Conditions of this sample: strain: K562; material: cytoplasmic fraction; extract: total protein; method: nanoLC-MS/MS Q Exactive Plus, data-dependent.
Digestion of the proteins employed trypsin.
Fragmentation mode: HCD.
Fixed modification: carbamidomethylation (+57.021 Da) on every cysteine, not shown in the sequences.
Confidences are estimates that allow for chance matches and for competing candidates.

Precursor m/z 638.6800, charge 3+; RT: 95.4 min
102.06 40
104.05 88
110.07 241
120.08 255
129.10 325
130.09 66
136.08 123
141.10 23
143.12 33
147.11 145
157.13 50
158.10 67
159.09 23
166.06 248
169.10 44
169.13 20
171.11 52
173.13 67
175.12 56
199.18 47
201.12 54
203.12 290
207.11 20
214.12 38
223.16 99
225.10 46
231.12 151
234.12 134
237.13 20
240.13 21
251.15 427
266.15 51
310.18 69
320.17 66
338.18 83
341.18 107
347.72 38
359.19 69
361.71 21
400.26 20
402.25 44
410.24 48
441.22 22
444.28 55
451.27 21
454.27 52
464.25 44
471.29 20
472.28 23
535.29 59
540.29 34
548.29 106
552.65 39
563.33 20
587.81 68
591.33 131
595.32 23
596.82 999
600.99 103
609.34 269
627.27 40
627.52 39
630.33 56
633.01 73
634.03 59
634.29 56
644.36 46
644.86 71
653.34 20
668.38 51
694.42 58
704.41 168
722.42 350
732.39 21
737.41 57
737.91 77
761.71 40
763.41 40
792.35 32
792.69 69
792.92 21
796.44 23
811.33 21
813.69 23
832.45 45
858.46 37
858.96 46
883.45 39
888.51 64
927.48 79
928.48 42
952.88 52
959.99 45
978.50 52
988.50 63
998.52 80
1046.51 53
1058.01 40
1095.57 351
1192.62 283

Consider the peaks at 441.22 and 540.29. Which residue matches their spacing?
The residue mass of valine (V) is 99.07, which matches the gap of 99.07.

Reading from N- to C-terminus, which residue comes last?
That is lysine (K).

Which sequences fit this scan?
{"IHSITGLPPAMQKVMYK": "90%"}

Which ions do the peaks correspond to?
y10++ 596.82, b2+ 251.15, y9+ 1095.57, b7+ 722.42, y1-H2O+ 129.10, VM-CO internal 203.12, y10+ 1192.62, b6+ 609.34, immonium H 110.07, b7-H2O+ 704.41, VM internal 231.12, y1+ 147.11, b6-H2O+ 591.33, immonium Y 136.08, y9++ 548.29, y16+++ 600.99, a2+ 223.16, immonium M 104.05, b3+ 338.18, y8+ 998.52, y7+ 927.48, precursor-NH3+++ 633.01, SITG internal 359.19, y2+ 310.18, SI-CO internal 173.13, y1-NH3+ 130.09, b3-H2O+ 320.17, a7+ 694.42, SI internal 201.12, GL internal 171.11, y5+ 668.38, PPA internal 266.15, b8++ 410.24, HS internal 225.10, y15++ 832.45, y7++ 464.25, PA internal 169.10, y4+ 540.29, GL-CO internal 143.12, PA-CO internal 141.10, y6+ 796.44, y3+ 441.22, b4+ 451.27, b7++ 361.71, y13++ 732.39, PPAMQK internal 653.34